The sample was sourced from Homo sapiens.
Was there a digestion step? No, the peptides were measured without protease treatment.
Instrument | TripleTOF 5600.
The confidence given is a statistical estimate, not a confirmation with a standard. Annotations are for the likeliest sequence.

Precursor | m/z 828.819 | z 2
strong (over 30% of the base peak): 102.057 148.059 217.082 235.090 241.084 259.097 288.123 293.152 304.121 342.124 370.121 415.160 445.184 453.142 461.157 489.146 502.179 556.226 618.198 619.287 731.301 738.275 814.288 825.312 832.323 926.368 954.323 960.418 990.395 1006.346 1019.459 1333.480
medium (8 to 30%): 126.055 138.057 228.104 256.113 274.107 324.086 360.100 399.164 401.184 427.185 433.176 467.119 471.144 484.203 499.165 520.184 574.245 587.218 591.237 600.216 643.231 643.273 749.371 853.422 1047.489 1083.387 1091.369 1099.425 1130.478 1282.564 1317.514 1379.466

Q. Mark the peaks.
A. 102.06: a1 | 148.06: y1 | 217.08: y2-H2O | 235.09: y2 | 241.08: b2-H2O | 259.10: b2 | 288.12: int. SAE | 304.12: y3-H2O | 360.10: int. EDD | 370.12: b3-H2O | 489.15: int. EEDD | 520.18: y5-H2O | 618.20: b5 | 731.30: b6 | 738.28: y7 | 814.29: b7-H2O | 825.31: y8 | 832.32: b7 | 926.37: y9 | 990.40: b9 | 1317.51: b12-H2O

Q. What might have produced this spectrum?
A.
1. EEEDDITSAESESSE | confident

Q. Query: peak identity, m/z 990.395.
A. The peak at m/z 990.395 comes from b9, that is, the first 9 residues (EEEDDITSA), charge 1+.

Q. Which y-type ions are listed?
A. y1, y2, y7, y8 and y9.